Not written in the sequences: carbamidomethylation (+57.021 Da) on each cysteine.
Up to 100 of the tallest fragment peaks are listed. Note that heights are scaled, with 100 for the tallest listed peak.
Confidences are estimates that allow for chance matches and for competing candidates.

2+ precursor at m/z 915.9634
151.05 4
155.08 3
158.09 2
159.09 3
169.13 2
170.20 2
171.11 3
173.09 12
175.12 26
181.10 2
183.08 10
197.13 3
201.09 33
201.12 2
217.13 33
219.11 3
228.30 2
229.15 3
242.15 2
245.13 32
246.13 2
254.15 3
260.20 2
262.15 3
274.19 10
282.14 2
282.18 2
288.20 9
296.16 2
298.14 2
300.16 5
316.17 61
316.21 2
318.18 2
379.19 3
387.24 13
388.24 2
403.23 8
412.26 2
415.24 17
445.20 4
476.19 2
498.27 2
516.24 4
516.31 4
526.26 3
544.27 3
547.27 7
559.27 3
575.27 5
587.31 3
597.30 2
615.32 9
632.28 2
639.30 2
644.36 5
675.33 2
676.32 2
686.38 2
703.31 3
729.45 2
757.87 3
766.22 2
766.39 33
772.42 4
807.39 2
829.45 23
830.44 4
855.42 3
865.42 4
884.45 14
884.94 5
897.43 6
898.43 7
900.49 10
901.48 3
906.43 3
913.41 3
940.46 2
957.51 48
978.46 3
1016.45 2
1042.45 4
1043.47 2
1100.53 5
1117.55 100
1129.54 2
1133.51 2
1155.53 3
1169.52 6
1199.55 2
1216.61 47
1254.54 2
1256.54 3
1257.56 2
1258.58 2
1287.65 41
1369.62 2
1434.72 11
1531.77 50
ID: EAVPFAVCGAGQQLEVR, 99%
Formula: C79H127N23O25S | Calculated monoisotopic mass: 1829.9094 Da | Error: +1.5 ppm | Intensity explained: 74% | Cleavages seen: 13 of 16 | Protein match: Septin (732880, Q1HQB2) | Protein positions: 233-249 | Order not fixed by the main ion series: E1-A2, G11-Q13
Fragment matches: 1117.55 y10 | 316.17 int. PFA | 1531.77 y14 | 957.51 y9 | 1216.61 y11 | 1287.65 y12 | 766.39 y14++ | 201.09 b2 | 217.13 int. PF-CO | 245.13 int. PF | 175.12 y1 | 829.45 y7 | 415.24 int. AVPF | 173.09 a2 | 1434.72 y13 | 274.19 y2 | 900.49 y8 | 183.08 b2-H2O | 615.32 b6 | 403.23 y3 | 300.16 b3 | 516.31 y4 | 197.13 int. VP | 526.26 b5-H2O | 219.11 int. FA | 757.87 y14-NH3++ | 379.19 b4-H2O | 171.11 int. AV | 242.15 int. QL | 282.14 b3-H2O | 318.18 int. FAV | 158.09 y1-NH3 | 169.13 int. VP-CO

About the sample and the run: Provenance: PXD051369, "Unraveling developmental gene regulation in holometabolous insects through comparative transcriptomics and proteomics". Sample from Bombyx mori. Recorded for this sample: material: whole animal; time: pupa, day 3 post-pupation; stage: pupa. The enzyme used for digestion was trypsin. These are HCD spectra acquired on Orbitrap Exploris 480.